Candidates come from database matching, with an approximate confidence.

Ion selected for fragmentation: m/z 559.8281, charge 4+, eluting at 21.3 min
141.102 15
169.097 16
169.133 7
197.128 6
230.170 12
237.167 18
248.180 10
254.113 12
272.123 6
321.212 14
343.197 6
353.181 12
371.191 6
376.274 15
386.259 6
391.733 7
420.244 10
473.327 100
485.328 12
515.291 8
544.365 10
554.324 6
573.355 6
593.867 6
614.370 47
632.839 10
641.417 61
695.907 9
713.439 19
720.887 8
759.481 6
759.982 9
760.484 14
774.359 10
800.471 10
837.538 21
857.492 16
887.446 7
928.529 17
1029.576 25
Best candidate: [+229.1629]-GVVEVSGATPSSVPVPAPK[+229.1629] (0.99)
Mods: a TMT 6/10/11-plex tag on the N-terminus and a TMT 6/10/11-plex tag on K19
Theoretical neutral mass: 2235.2880 Da
Mass error: -2.1 ppm
Intensity explained: 77%
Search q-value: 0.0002
Protein match: Coronin (CTHT_0070970, G0SFI7)
Residues: 402-420
Taxon: Chaetomium thermophilum
Fragment ions:
141.102 15 internal-PA-CO
169.097 16 internal-PA
169.133 7 internal-VP-CO
197.128 6 internal-VP
230.170 12 intact tag
237.167 18 y2(2+)
248.180 10 ?
254.113 12 internal-PSS-H2O
272.123 6 internal-PSS
321.212 14 y4(2+)
343.197 6 ?
353.181 12 ?
371.191 6 internal-PSSV
376.274 15 y1
386.259 6 b2
391.733 7 ?
420.244 10 ?
473.327 100 y2
485.328 12 b3
515.291 8 ?
544.365 10 y3
554.324 6 ?
573.355 6 ?
593.867 6 ?
614.370 47 b4
632.839 10 ?
641.417 61 y4
695.907 9 ?
713.439 19 b5
720.887 8 ?
759.481 6 ?
759.982 9 ?
760.484 14 ?
774.359 10 ?
800.471 10 b6
837.538 21 y6
857.492 16 b7
887.446 7 ?
928.529 17 b8
1029.576 25 b9

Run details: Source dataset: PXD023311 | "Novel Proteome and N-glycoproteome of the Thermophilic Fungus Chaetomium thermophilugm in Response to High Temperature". In terms of species, the sample is from Thermochaetoides thermophila. Sample details: strain: CGMCC 3.17990; material: mycelium; medium: CCM medium; time: 3 days growth; temperature: 30, 50 and 55 °C mixed in one TMT set; fraction: 10. Enzyme: trypsin. Spectra were recorded on Q Exactive Plus using HCD fragmentation.